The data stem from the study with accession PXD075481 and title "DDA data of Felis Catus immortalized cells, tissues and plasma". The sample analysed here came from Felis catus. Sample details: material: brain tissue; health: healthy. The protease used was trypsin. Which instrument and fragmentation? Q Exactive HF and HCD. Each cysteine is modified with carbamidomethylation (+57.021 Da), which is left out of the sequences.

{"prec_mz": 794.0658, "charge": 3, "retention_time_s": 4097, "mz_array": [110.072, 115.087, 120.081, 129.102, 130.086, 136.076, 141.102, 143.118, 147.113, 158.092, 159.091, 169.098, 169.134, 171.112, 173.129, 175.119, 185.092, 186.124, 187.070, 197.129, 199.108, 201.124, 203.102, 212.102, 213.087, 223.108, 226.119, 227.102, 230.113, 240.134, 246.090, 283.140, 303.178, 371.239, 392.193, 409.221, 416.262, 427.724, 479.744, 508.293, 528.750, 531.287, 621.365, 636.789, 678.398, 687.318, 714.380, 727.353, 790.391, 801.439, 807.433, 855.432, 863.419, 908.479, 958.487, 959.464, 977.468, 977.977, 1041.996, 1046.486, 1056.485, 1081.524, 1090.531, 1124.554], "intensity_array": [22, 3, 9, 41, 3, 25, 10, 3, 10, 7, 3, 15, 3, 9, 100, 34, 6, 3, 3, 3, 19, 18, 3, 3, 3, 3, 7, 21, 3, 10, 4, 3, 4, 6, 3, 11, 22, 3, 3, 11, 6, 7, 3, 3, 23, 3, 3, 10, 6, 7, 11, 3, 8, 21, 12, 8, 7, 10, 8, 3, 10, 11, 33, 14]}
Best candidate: SLPELDRDKSDSETEGLVFSR
Estimated confidence: 0.99
Lower-ranked matches: none in contention
Modifications: none
Chemical formula: C100H162N28O39
Calculated monoisotopic mass: 2379.1554 Da
Precursor error: +8.5 ppm
Share of listed intensity explained: 58%
Backbone bonds with an ion: 12 of 20
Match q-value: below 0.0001
Source protein: FERM domain-containing protein (EPB41L1, A0ABI7ZQX0)
Observed mass: 2379.176 Da
Order not fixed by the main ion series: S1-L2, L5-D6, R7-D11, S12-E13, F19-S20
Fragment ions:
120.08  imm. F
143.12  GL-CO internal
158.09  y1-NH3
171.11  GL internal
173.13  a2
175.12  y1
187.07  EG internal
199.11  PE-CO internal
201.12  b2
227.10  PE internal
392.19  y3-NH3
409.22  y3
508.29  y4
621.37  y5
678.40  y6
727.35  y19³⁺
807.43  y7
863.42  y15²⁺
908.48  y8
977.47  y17²⁺
977.98  b18-NH3²⁺
1042.00  y18²⁺
1081.52  y19-H2O²⁺
1090.53  y19²⁺
1124.55  y10